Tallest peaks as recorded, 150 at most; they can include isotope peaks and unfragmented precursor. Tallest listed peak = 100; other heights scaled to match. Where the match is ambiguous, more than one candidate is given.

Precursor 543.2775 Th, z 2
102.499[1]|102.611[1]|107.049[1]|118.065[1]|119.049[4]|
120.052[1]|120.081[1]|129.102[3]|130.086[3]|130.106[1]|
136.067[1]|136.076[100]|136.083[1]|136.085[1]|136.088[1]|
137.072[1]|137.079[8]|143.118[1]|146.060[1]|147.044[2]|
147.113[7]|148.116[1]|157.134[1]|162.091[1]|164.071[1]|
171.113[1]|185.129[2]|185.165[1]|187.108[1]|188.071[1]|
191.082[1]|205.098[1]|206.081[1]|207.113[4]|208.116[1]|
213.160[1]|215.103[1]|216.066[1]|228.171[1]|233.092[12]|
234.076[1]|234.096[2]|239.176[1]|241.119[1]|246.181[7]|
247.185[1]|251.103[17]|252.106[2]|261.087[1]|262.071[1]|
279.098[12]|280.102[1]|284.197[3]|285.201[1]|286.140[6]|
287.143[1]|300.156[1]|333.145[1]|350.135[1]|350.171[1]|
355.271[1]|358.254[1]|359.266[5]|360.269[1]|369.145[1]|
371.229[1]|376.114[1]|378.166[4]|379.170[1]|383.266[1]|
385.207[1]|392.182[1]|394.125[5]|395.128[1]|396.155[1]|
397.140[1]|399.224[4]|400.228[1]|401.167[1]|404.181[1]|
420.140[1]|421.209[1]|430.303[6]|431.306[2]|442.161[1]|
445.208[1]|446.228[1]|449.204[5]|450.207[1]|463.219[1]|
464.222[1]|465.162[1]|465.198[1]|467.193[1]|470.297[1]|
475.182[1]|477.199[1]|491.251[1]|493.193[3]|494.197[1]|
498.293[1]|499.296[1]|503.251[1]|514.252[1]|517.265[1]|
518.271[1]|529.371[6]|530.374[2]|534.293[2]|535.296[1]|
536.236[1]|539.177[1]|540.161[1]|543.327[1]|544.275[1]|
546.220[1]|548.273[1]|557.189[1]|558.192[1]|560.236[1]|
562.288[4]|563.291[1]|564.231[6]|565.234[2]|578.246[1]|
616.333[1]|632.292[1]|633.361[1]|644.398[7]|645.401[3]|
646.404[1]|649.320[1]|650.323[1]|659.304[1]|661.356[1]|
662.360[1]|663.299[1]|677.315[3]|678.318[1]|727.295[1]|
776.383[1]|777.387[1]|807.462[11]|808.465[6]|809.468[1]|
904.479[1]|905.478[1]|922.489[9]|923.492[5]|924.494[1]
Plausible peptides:
1. YDYDVALVK [firm, 99%]
Theoretical neutral mass: 1084.5441 Da; Precursor error: -3.3 ppm; Bonds covered: 8 of 8
Peak identities: [(147.113, "y1 +K"), (246.181, "y2 +V"), (359.266, "y3 +L"), (430.303, "y4 +A"), (529.371, "y5 +V"), (644.398, "y6 +D"), (807.462, "y7 +Y"), (922.489, "y8 +D"), (279.098, "b2 +YD"), (442.161, "b3 +Y"), (557.189, "b4 +D"), (727.295, "b6 +VA"), (129.102, "y1-18"), (130.086, "y1-17"), (228.171, "y2-18"), (904.479, "y8-18"), (261.087, "b2-18"), (539.177, "b4-18"), (251.103, "a2"), (143.118, "internal VA-28"), (157.134, "internal AL-28"), (171.113, "internal VA"), (185.129, "internal AL"), (185.165, "internal LV-28"), (187.108, "internal DV-28"), (213.160, "internal LV"), (215.103, "internal DV"), (284.197, "internal VAL"), (286.140, "internal DVA"), (378.166, "internal YDV"), (383.266, "internal VALV"), (394.125, "internal DYD"), (399.224, "internal DVAL"), (449.204, "internal YDVA"), (493.193, "internal DYDV"), (136.076, "imm Y"), (130.106, "y1-18 M+1"), (148.116, "y1 M+1"), (247.185, "y2 M+1"), (252.106, "a2 M+1"), (280.102, "b2 M+1"), (285.201, "internal VAL M+1"), (287.143, "internal DVA M+1"), (360.269, "y3 M+1"), (379.170, "internal YDV M+1"), (395.128, "internal DYD M+1"), (400.228, "internal DVAL M+1"), (431.306, "y4 M+1"), (450.207, "internal YDVA M+1"), (494.197, "internal DYDV M+1"), (530.374, "y5 M+1"), (558.192, "b4 M+1"), (645.401, "y6 M+1"), (646.404, "y6 M+2"), (808.465, "y7 M+1"), (809.468, "y7 M+2"), (905.478, "y8-18 M+1"), (923.492, "y8 M+1"), (924.494, "y8 M+2")]

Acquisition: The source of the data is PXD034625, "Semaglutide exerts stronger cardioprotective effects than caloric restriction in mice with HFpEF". Organism of origin: Mus musculus. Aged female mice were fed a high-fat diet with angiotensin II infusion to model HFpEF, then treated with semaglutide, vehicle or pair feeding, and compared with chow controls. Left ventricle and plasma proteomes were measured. The protease used was trypsin. Frag. method: HCD.